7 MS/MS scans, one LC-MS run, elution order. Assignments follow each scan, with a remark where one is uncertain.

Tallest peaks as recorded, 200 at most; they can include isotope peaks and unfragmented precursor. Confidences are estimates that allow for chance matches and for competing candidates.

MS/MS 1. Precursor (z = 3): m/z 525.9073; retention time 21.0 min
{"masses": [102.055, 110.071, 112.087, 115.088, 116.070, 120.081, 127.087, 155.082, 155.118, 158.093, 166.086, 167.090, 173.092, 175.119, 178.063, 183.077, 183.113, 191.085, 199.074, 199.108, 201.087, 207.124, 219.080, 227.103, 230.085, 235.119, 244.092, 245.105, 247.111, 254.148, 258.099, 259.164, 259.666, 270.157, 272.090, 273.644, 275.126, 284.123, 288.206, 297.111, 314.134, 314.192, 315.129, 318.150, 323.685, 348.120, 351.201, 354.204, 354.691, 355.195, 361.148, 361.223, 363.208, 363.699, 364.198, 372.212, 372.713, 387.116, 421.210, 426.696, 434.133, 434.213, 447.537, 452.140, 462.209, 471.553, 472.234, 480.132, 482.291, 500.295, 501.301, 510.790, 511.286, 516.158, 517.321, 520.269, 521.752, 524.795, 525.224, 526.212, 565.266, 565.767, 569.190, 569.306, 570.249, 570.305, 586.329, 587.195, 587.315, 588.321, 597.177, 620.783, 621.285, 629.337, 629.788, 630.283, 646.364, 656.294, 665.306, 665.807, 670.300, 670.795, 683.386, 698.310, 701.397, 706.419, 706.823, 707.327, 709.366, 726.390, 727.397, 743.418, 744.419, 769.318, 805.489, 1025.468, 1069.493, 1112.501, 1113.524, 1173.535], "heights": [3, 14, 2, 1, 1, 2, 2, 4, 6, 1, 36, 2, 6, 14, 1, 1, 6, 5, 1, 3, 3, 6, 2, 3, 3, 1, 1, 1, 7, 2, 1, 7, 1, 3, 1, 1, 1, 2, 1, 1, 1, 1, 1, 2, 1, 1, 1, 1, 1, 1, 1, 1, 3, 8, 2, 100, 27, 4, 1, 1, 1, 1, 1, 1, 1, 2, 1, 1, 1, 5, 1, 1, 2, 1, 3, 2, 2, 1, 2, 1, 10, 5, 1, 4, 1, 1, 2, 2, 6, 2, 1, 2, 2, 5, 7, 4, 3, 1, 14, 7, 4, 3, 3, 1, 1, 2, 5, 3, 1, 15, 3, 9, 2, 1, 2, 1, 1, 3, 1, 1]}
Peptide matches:
1. VM[+15.9949]AESD[-18.0106]SDPESVRR: 40%
2. VM[+15.9949]AESDSD[-18.0106]PESVRR: 40%
3. VM[+15.9949]AESDS[-18.0106]DPESVRR: 10%
Positional isomers that this scan does not fully resolve.
Ions assigned under the best match: {"102.055": "imm. E", "112.087": "imm. R-NH3", "158.093": "y1-NH3+", "173.092": "int AE-CO", "175.119": "y1+", "183.077": "int AE-H2O", "183.113": "b2-CH4SO+", "191.085": "int M[+15.9949]A-CO", "199.108": "int PE-CO", "201.087": "int AE", "219.080": "int M[+15.9949]A", "227.103": "int PE", "247.111": "b2+", "254.148": "b3-CH4SO+", "259.164": "y4++", "259.666": "y4++ isotope", "272.090": "int SD[-18.0106]S", "314.134": "int PES", "314.192": "y2-NH3+", "318.150": "b3+", "323.685": "y5++", "348.120": "int M[+15.9949]AE", "363.208": "y6-H2O++", "363.699": "y6-NH3++", "364.198": "y6-NH3++ isotope", "372.212": "y6++", "372.713": "y6++ isotope", "387.116": "int SD[-18.0106]SD", "421.210": "y7-NH3++", "500.295": "y4-NH3+", "501.301": "y4-NH3+ isotope", "517.321": "y4+", "521.752": "y9++", "565.266": "y10++", "565.767": "y10++ isotope", "569.306": "int PESVR", "570.305": "int PESVR isotope", "620.783": "y11-H2O++", "621.285": "y11-H2O++ isotope", "629.337": "y5-NH3+", "629.788": "y11++", "646.364": "y5+", "665.306": "y12++", "665.807": "y12++ isotope", "726.390": "y6-NH3+", "727.397": "y6-NH3+ isotope", "743.418": "y6+", "744.419": "y6+ isotope", "1025.468": "y9-NH3+", "1112.501": "y10-NH3+"}

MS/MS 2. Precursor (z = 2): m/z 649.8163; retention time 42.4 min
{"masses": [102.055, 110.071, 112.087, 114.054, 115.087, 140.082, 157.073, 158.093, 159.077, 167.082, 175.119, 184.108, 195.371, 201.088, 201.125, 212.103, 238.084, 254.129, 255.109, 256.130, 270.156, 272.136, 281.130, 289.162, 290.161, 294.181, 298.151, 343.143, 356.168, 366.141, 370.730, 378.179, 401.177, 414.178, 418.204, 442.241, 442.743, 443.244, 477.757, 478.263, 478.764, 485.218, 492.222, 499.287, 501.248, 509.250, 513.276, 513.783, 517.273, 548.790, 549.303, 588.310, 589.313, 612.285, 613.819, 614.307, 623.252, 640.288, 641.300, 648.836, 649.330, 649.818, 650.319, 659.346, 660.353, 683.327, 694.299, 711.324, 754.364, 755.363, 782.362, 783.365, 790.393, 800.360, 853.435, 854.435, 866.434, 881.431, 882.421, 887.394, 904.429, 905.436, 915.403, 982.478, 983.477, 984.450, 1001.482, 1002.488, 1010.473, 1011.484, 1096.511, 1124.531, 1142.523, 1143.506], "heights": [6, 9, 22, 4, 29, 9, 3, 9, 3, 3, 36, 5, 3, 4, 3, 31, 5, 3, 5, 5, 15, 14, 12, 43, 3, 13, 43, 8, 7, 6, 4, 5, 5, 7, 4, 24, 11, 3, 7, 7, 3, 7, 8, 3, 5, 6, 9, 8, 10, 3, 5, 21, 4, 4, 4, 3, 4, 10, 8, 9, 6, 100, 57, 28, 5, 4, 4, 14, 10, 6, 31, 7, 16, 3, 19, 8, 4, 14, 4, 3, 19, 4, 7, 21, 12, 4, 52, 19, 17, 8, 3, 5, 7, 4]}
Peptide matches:
1. D[-18.0106]ARPSMAAVENR: 65%
2. DARPS[-18.0106]MAAVENR: 20%
Positional isomers that this scan does not fully resolve.
Ions assigned under the best match: {"102.055": "imm. E", "112.087": "imm. R-NH3", "158.093": "y1-NH3+", "175.119": "y1+", "272.136": "y2-NH3+", "289.162": "y2+", "356.168": "b7++", "401.177": "y3-NH3+", "418.204": "y3+", "492.222": "b5-NH3+", "509.250": "b5+", "517.273": "y4+", "588.310": "y5+", "589.313": "y5+ isotope", "640.288": "b6+", "641.300": "parent-NH3++", "649.818": "parent++", "650.319": "parent++ isotope", "659.346": "y6+", "660.353": "y6+ isotope", "683.327": "a7+", "694.299": "b7-NH3+", "711.324": "b7+", "754.364": "a8+", "755.363": "a8+ isotope", "782.362": "b8+", "783.365": "b8+ isotope", "790.393": "y7+", "853.435": "a9+", "854.435": "a9+ isotope", "881.431": "b9+", "982.478": "a10+", "983.477": "a10+ isotope", "1010.473": "b10+", "1011.484": "b10+ isotope"}

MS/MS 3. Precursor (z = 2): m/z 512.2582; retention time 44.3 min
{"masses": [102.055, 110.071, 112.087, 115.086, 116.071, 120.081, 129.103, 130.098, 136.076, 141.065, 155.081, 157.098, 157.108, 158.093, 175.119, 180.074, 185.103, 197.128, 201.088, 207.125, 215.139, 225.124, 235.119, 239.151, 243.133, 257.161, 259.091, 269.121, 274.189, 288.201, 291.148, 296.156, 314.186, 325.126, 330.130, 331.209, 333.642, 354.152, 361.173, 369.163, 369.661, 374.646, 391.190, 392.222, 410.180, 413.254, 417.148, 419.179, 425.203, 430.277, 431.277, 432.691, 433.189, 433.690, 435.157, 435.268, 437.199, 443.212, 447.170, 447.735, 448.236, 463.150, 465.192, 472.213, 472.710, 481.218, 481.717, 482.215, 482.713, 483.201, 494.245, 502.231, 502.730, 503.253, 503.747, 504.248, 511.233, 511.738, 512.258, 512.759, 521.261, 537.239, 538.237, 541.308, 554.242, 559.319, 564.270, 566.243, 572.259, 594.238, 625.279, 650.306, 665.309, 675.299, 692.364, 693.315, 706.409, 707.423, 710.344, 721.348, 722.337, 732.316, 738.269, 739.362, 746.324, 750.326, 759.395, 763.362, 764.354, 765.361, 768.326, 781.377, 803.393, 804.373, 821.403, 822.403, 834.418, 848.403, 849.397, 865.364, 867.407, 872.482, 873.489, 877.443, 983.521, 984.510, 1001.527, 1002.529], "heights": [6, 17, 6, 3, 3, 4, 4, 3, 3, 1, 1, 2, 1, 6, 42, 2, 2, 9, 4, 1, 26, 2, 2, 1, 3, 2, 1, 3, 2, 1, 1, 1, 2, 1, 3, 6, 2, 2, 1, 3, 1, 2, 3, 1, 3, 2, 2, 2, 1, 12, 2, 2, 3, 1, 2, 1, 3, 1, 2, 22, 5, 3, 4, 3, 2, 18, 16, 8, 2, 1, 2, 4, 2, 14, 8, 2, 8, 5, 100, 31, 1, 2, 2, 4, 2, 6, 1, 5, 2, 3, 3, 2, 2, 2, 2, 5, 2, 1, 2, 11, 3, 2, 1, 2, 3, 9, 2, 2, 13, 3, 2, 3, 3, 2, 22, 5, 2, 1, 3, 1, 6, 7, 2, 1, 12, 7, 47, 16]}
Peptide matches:
1. ELAEEVGVR with a sodium ion in place of a proton (+21.982 Da) (unlocalised): 90%
Ions assigned: {"102.055": "a1+", "112.087": "imm. R-NH3", "129.103": "int VG-CO", "157.098": "int VG", "157.108": "y1-H2O+", "158.093": "y1-NH3+", "175.119": "y1+", "215.139": "a2+", "225.124": "b2-H2O+", "243.133": "b2+", "257.161": "y2-NH3+", "274.189": "y2+", "314.186": "y3-NH3+", "331.209": "y3+", "391.190": "y7++", "413.254": "y4-NH3+", "430.277": "y4+", "431.277": "y4+ isotope", "437.199": "a4+", "447.735": "y8++", "448.236": "y8++ isotope", "465.192": "b4+", "503.253": "parent-H2O++", "503.747": "parent-NH3++", "504.248": "parent-NH3++ isotope", "512.258": "parent++", "512.759": "parent++ isotope", "541.308": "y5-H2O+", "559.319": "y5+", "566.243": "a5+", "594.238": "b5+", "675.299": "b6-H2O+", "710.344": "y6+", "722.337": "a7+", "732.316": "b7-H2O+", "750.326": "b7+", "764.354": "y7-NH3+", "765.361": "y7-NH3+ isotope", "781.377": "y7+", "821.403": "a8+", "822.403": "a8+ isotope", "849.397": "b8+", "877.443": "y8-NH3+"}

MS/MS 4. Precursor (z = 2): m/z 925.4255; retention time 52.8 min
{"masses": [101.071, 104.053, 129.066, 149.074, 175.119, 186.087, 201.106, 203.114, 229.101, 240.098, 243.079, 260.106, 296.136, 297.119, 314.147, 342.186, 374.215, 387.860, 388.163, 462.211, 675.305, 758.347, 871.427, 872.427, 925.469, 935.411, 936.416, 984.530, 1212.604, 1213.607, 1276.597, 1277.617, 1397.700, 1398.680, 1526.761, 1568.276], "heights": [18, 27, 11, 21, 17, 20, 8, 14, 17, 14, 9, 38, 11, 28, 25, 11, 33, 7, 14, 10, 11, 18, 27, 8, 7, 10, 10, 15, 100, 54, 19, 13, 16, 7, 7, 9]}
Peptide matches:
1. MQQGQPMIIM[+15.9949]GEDAQR at M+1: 80%
2. MQQGQPM[+15.9949]IIMGEDAQR at M+1: 5%
Positional isomers that this scan does not fully resolve.
Ions assigned under the best match: {"101.071": "imm. Q", "104.053": "imm. M", "175.119": "y1+", "243.079": "b2-NH3+", "260.106": "b2+", "314.147": "int QQG", "342.186": "int PMI", "374.215": "y3+", "388.163": "b3+", "675.305": "y6+", "871.427": "y8-CH4SO+", "872.427": "y8-CH4SO+ isotope", "935.411": "y8+", "936.416": "y8+ isotope", "1212.604": "y11-CH4SO+", "1213.607": "y11-CH4SO+ isotope", "1276.597": "y11+"}

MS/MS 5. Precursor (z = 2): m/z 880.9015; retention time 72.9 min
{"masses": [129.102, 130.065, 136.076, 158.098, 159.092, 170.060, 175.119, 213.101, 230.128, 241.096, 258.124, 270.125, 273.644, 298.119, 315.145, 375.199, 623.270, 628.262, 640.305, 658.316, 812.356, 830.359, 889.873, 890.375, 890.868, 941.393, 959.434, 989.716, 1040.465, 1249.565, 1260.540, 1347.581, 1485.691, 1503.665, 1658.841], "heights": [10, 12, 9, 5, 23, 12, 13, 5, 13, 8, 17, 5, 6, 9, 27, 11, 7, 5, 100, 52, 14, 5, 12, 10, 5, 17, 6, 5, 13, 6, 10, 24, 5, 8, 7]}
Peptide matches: no peptide assigned

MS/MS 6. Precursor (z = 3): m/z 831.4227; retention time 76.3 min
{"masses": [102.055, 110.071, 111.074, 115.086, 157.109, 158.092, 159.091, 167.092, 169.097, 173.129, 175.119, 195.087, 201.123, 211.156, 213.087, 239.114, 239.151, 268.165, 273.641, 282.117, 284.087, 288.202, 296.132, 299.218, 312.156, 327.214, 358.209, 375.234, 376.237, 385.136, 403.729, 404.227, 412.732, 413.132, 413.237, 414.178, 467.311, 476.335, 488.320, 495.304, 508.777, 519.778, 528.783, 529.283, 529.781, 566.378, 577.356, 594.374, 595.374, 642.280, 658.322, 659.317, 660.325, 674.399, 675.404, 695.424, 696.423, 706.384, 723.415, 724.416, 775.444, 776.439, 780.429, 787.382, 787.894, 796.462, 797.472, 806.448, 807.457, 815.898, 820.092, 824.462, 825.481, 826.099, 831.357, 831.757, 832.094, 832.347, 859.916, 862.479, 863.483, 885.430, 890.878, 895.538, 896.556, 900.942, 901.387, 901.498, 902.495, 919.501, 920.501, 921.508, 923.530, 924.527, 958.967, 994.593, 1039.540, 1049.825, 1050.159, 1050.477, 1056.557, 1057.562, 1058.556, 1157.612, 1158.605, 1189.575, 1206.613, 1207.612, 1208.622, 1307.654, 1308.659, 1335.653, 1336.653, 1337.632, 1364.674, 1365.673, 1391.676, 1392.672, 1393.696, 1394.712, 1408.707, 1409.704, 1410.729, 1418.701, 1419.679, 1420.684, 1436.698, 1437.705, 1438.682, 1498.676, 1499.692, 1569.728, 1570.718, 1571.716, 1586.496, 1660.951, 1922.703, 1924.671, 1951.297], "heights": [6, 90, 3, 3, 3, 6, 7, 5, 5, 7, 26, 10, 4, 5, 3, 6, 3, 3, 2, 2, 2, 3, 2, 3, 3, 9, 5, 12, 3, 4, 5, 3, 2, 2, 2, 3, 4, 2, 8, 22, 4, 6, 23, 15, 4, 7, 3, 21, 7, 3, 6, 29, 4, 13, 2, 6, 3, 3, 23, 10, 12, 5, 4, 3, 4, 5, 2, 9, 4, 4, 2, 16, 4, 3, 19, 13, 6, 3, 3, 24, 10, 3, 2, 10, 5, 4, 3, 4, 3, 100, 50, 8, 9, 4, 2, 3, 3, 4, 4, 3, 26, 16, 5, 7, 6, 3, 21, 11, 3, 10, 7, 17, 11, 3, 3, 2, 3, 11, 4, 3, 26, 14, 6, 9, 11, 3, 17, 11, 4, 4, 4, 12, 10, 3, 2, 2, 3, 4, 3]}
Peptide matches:
1. RVAPAVETVAD[-18.0106]DETHGSTWISLR: 45%
2. RVAPAVETVADD[-18.0106]ETHGSTWISLR: 45%
Positional isomers that this scan does not fully resolve.
Ions assigned under the best match: {"102.055": "imm. E", "110.071": "imm. H", "111.074": "imm. H isotope", "157.109": "y1-H2O+", "158.092": "y1-NH3+", "159.091": "imm. W", "167.092": "int HG-CO", "169.097": "int AP", "173.129": "int TV-CO", "175.119": "y1+", "195.087": "int HG", "201.123": "int TV", "239.114": "int TH", "239.151": "b2-NH3+", "268.165": "int VAP", "282.117": "int HGS", "284.087": "int AD[-18.0106]D", "288.202": "y2+", "299.218": "a3+", "327.214": "b3+", "358.209": "y3-NH3+", "375.234": "y3+", "376.237": "y3+ isotope", "403.729": "b8-H2O++", "404.227": "b8-H2O++ isotope", "412.732": "b8++", "413.132": "int AD[-18.0106]DE", "413.237": "b8++ isotope", "467.311": "a5+", "488.320": "y4+", "495.304": "b5+", "519.778": "y9-H2O++", "528.783": "y9++", "529.283": "y9++ isotope", "529.781": "y9++ 2nd isotope", "566.378": "a6+", "594.374": "b6+", "595.374": "b6+ isotope", "674.399": "y5+", "675.404": "y5+ isotope", "695.424": "a7+", "696.423": "a7+ isotope", "706.384": "b7-NH3+", "723.415": "b7+", "724.416": "b7+ isotope", "775.444": "y6+", "787.382": "b15++", "796.462": "a8+", "797.472": "a8+ isotope", "806.448": "b8-H2O+", "807.457": "b8-H2O+ isotope", "815.898": "b16++", "824.462": "b8+", "862.479": "y7+", "863.483": "y7+ isotope", "885.430": "y16++", "895.538": "a9+", "919.501": "y8+", "920.501": "y8+ isotope", "921.508": "y8+ 2nd isotope", "923.530": "b9+", "924.527": "b9+ isotope", "1039.540": "y9-NH3+", "1056.557": "y9+", "1057.562": "y9+ isotope", "1058.556": "y9+ 2nd isotope", "1157.612": "y10+", "1158.605": "y10+ isotope", "1189.575": "b12-NH3+", "1206.613": "b12+", "1207.612": "b12+ isotope", "1208.622": "b12+ 2nd isotope", "1307.654": "a13+", "1308.659": "a13+ isotope", "1335.653": "b13+", "1336.653": "b13+ isotope", "1408.707": "a14+", "1409.704": "a14+ isotope", "1418.701": "b14-H2O+", "1419.679": "b14-NH3+", "1420.684": "b14-NH3+ isotope", "1436.698": "b14+", "1437.705": "b14+ isotope", "1569.728": "y14+", "1570.718": "y14+ isotope", "1571.716": "y14+ 2nd isotope"}

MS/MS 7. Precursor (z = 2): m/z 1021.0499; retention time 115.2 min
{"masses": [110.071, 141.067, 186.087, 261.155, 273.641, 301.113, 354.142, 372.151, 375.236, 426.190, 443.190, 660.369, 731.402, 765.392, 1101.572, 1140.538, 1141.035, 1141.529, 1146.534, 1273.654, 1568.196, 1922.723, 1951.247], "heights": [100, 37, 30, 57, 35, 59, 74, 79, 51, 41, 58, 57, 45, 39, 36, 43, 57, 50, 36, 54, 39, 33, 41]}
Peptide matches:
1. AGGADAVLLGADSVLASGGVVNK: 90%
Modifications: none
Chemical formula: C87H149N25O31
Ions assigned: {"186.087": "b3+", "261.155": "y2+", "301.113": "int GGAD", "354.142": "b5-H2O+", "372.151": "b5+", "443.190": "b6+", "660.369": "y7+", "731.402": "y8+"}

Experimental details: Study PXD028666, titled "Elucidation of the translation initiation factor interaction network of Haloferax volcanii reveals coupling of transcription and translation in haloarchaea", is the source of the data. Organism of origin: Haloferax volcanii. The study maps the protein-protein interaction network of archaeal translation initiation factors and RNA polymerase subunits in Haloferax volcanii. N-terminally His6-tagged baits were overproduced in deletion or wild-type strains, affinity isolated under high salt, and co-isolated proteins identified by LC-MS/MS, with DHFR-overproducing and empty-vector strains as negative controls, in three biological replicates. Experimental condition: material: cytoplasmic extract, nickel affinity eluate; extract: His6-tag co-affinity isolation, tryptic digest. Protease for the digest: trypsin. The instrument was LTQ Orbitrap Velos, and the fragmentation method was HCD.